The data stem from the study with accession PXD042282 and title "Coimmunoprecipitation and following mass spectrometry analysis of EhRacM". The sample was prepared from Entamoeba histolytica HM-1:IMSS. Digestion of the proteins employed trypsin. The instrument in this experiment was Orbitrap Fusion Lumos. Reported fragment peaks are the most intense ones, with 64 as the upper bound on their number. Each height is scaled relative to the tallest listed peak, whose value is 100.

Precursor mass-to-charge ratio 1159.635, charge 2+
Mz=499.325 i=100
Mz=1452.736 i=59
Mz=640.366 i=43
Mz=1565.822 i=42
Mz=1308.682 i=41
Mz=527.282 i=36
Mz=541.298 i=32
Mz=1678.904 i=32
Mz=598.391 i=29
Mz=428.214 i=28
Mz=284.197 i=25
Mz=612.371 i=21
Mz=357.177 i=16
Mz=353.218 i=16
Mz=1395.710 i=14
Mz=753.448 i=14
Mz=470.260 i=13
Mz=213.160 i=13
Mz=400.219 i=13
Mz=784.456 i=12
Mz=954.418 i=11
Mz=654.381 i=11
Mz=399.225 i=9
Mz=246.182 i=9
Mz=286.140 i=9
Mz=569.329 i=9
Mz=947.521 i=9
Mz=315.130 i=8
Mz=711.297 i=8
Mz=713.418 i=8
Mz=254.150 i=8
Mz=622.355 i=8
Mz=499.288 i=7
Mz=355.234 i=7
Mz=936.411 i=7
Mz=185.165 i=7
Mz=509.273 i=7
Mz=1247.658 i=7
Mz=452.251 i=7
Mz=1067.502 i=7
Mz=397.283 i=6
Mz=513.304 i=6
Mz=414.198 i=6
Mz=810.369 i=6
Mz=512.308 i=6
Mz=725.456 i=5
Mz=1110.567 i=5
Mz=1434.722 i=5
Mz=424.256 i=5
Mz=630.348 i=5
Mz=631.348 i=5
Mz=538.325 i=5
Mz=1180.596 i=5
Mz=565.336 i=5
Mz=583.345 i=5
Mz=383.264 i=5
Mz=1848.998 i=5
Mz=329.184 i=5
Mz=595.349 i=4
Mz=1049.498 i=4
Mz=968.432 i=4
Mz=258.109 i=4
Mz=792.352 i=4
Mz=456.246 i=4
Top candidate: IVAADGIIIGSPTYYADVPGVVK (near certain)
Calculated monoisotopic mass: 2317.2569 Da; Protein's organism: Entamoeba histolytica
Assigned peaks:
- a2, 185.165
- b2, 213.160
- y2, 246.182
- VPG internal, 254.150
- AAD internal, 258.109
- b3, 284.197
- DGI internal, 286.140
- AADG internal, 315.130
- VPGV internal, 353.218
- b4, 355.234
- VAAD internal, 357.177
- GIII internal, 397.283
- DGII internal, 399.225
- b5-H2O, 452.251
- b5, 470.260
- a6, 499.288
- y5, 499.325
- b6-H2O, 509.273
- b6, 527.282
- y6, 598.391
- a7, 612.371
- b7-H2O, 622.355
- b7, 640.366
- PTYYAD internal, 711.297
- y7, 713.418
- a8, 725.456
- b8, 753.448
- y8, 784.456
- y9, 947.521
- y12, 1308.682
- y13, 1395.710
- y14-H2O, 1434.722
- y14, 1452.736
- y15, 1565.822
- y16, 1678.904
- y18, 1848.998